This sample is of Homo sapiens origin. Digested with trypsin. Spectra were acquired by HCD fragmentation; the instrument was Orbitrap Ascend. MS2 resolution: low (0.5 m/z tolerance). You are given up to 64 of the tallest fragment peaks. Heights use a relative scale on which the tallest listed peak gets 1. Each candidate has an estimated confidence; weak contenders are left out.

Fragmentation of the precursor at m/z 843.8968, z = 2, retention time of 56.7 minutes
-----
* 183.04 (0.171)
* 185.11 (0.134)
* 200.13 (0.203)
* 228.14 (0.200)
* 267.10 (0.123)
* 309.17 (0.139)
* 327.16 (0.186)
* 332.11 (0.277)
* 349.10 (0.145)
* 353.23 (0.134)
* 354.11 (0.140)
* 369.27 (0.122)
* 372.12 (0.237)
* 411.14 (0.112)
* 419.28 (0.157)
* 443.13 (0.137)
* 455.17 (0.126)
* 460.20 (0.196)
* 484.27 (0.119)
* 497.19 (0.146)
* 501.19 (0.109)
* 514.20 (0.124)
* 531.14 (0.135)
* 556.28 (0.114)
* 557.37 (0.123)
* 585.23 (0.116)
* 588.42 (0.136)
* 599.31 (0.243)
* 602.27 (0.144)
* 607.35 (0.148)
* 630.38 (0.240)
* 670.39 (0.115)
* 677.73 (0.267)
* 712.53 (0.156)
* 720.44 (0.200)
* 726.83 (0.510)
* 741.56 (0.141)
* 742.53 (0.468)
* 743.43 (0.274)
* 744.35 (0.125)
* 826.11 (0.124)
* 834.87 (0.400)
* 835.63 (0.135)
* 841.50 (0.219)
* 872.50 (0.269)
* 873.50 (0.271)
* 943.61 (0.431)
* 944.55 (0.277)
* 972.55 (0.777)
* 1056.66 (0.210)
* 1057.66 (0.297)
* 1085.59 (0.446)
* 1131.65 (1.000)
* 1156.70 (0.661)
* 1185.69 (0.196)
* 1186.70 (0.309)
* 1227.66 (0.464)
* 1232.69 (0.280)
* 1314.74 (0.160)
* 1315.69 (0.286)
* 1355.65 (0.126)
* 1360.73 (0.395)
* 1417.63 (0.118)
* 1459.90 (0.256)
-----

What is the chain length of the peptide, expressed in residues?
Its length is 15 residues.

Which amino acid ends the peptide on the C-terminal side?
K, lysine.

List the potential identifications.
  C[Carbamidomethyl]GNQAAIMELDDTLK[Label:13C(6)15N(2)]: 99%

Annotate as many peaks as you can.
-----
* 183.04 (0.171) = ?
* 185.11 (0.134) = ?
* 200.13 (0.203) = b2-H2O
* 228.14 (0.200) = ?
* 267.10 (0.123) = ?
* 309.17 (0.139) = ?
* 327.16 (0.186) = ?
* 332.11 (0.277) = b3
* 349.10 (0.145) = ?
* 353.23 (0.134) = ?
* 354.11 (0.140) = ?
* 369.27 (0.122) = y3
* 372.12 (0.237) = ?
* 411.14 (0.112) = ?
* 419.28 (0.157) = ?
* 443.13 (0.137) = b4-NH3
* 455.17 (0.126) = ?
* 460.20 (0.196) = b4
* 484.27 (0.119) = y4
* 497.19 (0.146) = ?
* 501.19 (0.109) = ?
* 514.20 (0.124) = b5-NH3
* 531.14 (0.135) = b5
* 556.28 (0.114) = ?
* 557.37 (0.123) = ?
* 585.23 (0.116) = b6-NH3
* 588.42 (0.136) = ?
* 599.31 (0.243) = y5
* 602.27 (0.144) = b6
* 607.35 (0.148) = ?
* 630.38 (0.240) = ?
* 670.39 (0.115) = ?
* 677.73 (0.267) = ?
* 712.53 (0.156) = y6
* 720.44 (0.200) = ?
* 726.83 (0.510) = ?
* 741.56 (0.141) = ?
* 742.53 (0.468) = ?
* 743.43 (0.274) = ?
* 744.35 (0.125) = ?
* 826.11 (0.124) = ?
* 834.87 (0.400) = precursor-H2O 2+
* 835.63 (0.135) = ?
* 841.50 (0.219) = y7
* 872.50 (0.269) = ?
* 873.50 (0.271) = ?
* 943.61 (0.431) = ?
* 944.55 (0.277) = ?
* 972.55 (0.777) = y8
* 1056.66 (0.210) = ?
* 1057.66 (0.297) = ?
* 1085.59 (0.446) = y9
* 1131.65 (1.000) = ?
* 1156.70 (0.661) = y10
* 1185.69 (0.196) = ?
* 1186.70 (0.309) = ?
* 1227.66 (0.464) = y11
* 1232.69 (0.280) = ?
* 1314.74 (0.160) = ?
* 1315.69 (0.286) = ?
* 1355.65 (0.126) = y12
* 1360.73 (0.395) = ?
* 1417.63 (0.118) = ?
* 1459.90 (0.256) = ?
-----

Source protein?
Serine/threonine-protein phosphatase 2A catalytic subunit alpha isoform (PPP2CA, P67775), residues 269 to 283 (shared; other genes: 1).

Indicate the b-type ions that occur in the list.
b3, b4, b5 and b6.

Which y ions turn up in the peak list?
y3, y4, y5, y6, y7, y8, y9, y10, y11 and y12.